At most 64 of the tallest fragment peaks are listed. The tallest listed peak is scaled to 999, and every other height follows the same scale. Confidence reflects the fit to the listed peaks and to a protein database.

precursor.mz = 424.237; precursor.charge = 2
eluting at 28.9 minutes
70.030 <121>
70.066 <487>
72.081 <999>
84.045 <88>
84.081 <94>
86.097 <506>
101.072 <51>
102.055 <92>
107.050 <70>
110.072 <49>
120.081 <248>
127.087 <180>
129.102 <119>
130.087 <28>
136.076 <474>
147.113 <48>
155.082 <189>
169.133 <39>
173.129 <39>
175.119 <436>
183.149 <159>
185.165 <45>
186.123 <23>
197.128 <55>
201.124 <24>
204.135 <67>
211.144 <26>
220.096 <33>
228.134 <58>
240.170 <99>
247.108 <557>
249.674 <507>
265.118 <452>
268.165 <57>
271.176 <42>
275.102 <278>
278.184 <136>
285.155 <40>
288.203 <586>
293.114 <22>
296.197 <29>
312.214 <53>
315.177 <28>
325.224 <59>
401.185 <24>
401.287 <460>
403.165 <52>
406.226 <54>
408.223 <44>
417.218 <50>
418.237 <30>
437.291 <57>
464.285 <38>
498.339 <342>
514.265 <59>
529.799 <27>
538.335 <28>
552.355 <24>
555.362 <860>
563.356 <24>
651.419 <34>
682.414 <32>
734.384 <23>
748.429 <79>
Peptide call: EYGPIIR
Assignment confidence: confident
Elemental formula: C39H62N10O11
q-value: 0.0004
Protein match: Cytochrome P450 (SMACR_05258, A0A8S8ZUG8)
Species: Sordaria macrospora
Measured neutral mass: 846.459 Da
Ions assigned: y(5) 555.36, y(2) 288.20, y(4)++ 249.67, imm(L/I) 86.10, imm(P) 70.07, imm(Y) 136.08, y(3) 401.29, a(2) 265.12, y(1) 175.12, y(4) 498.34, b(2)-H2O 275.10, int GP 155.08, int GP-CO 127.09, int PI-CO 183.15, y(5)++ 278.18, a(1) 102.06, imm(E-H2O) 84.05, int GPI 268.17, y(2)-NH3 271.18, y(5)-NH3 538.34, int PI 211.14, b(2) 293.11

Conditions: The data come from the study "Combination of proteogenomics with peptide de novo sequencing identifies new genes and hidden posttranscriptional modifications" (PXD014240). Organism: Sordaria macrospora. Recorded for this sample: strain: R19027 (wild type); genotype: wild type; genome: PRJNA391581; material: mycelium; time: 7 days; medium: BMM liquid medium; method: trypsin digestion, pH 8. Proteins were digested with trypsin.